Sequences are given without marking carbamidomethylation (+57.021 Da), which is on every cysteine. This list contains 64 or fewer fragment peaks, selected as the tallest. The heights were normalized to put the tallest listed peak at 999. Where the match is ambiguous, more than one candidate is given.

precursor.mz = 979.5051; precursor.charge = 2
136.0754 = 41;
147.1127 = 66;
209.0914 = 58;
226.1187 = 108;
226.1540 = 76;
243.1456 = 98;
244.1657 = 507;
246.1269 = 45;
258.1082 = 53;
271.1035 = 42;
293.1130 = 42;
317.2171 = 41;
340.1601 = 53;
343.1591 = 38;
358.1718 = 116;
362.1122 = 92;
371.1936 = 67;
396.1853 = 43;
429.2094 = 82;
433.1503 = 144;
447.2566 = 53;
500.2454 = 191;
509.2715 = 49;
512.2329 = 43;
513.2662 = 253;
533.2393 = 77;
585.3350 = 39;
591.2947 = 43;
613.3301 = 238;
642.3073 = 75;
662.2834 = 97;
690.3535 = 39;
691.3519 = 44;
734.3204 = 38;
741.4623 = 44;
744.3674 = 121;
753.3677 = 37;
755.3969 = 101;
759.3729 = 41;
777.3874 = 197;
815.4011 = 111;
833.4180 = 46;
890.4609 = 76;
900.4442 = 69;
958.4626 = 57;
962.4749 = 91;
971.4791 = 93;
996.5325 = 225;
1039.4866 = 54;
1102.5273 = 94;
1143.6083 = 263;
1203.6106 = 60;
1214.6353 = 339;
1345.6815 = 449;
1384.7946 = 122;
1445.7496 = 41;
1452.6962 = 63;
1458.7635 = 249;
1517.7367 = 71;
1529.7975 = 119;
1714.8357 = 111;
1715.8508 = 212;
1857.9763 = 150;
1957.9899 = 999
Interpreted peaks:
ion	m/z
y1+	147.1127
y2+	244.1657
y5+	513.2662
y6+	642.3073
y7+	755.3969
y10+	996.5325
y11+	1143.6083
y12+	1214.6353
y13+	1345.6815
y14+	1458.7635
y15+	1529.7975
y17+	1715.8508
b2+	243.1456
b3+	358.1718
b4+	429.2094
b5+	500.2454
b6+	613.3301
b7+	744.3674
b8+	815.4011
b9+	962.4749
b12+	1203.6106
b14+	1445.7496
b17+	1714.8357
y2-H2O+	226.1540
b2-NH3+	226.1187
b3-H2O+	340.1601
a6+	585.3350
precursor+	1957.9899
int. DAA	258.1082
int. DAAI	371.1936
Proposed peptide: NKDAAIMAFGAILEGPDPK, probability 0.99
Mods: none
Error: -1.1 ppm
Intensity explained: 71%
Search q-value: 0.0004
Protein's organism: Nematostella vectensis
Order taken from the database: N1-K2, G10-I12, G15-D17

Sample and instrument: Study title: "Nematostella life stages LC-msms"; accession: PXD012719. Species: Nematostella vectensis. Proteolysis: trypsin. Measured on Q Exactive. Note that fragments of known charge are reported as if singly charged.